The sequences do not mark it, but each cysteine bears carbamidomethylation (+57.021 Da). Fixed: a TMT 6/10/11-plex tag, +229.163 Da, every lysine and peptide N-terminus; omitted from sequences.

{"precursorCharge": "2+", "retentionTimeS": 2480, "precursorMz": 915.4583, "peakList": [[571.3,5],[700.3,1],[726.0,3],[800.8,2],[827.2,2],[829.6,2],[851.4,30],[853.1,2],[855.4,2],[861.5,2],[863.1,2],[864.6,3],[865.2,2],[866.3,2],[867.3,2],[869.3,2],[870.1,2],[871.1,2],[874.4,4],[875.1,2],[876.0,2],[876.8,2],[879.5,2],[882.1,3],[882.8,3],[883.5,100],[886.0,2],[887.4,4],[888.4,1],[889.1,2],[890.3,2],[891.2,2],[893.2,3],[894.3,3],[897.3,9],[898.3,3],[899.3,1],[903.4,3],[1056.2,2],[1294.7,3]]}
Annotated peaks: {"903.4": "b7-NH3"}
Best hit: EGGQVYGTM[Oxidation]GGM[Oxidation]LIR
Conf.: about even
Competing matches: none close
Neutral mass: 1828.902 Da

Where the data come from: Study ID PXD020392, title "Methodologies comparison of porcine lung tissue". The sample under study is from Sus scrofa domesticus. Recorded for this sample: material: lung tissue; tmt mix: control and hydrogen sulfide inhalation lung samples; fraction: fraction 4. The protease here was trypsin. Fragmentation was carried out by CID, with Orbitrap Fusion Lumos as the instrument. Fragment tolerance: 0.5 m/z.